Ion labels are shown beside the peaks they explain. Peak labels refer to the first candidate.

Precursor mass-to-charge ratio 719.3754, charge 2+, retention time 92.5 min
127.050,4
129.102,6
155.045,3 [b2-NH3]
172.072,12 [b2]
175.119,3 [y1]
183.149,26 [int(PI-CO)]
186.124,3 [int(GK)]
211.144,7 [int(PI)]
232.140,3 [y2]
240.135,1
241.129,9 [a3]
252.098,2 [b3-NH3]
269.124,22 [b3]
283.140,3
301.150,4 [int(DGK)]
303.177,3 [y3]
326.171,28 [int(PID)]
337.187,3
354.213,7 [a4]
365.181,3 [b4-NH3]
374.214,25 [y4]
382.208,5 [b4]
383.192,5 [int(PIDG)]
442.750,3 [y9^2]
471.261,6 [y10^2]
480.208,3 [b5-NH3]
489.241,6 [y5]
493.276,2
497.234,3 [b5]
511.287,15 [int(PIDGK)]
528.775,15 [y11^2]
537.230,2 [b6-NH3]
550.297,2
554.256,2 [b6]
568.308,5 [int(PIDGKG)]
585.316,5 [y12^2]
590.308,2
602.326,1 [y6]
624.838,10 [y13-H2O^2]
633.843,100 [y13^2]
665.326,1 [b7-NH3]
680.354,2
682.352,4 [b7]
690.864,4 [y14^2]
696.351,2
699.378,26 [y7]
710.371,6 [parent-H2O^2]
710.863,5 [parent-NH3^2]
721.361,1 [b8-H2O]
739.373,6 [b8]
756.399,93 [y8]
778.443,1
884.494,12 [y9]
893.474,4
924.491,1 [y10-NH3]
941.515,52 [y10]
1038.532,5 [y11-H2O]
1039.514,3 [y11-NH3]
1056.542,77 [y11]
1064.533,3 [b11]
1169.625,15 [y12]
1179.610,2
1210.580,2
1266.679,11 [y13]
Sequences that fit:
1) GNPIDGKGPIDAAGR (0.99)
Monoisotopic mass: 1436.7372 Da; Precursor mass error: -0.7 ppm; Intensity explained: 95%; Cleavages seen: 14 of 14; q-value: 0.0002; Species: Saccharomyces cerevisiae; Observed mass: 1436.736 Da; Peptide ends: one end was not made by the enzyme; Residues whose order the peaks leave open: none

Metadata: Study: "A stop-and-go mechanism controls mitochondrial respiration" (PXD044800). Sample species: Saccharomyces cerevisiae. Conditions of this sample: material: mitochondria. The proteins were cleaved with trypsin. Acquired on Orbitrap Exploris 480.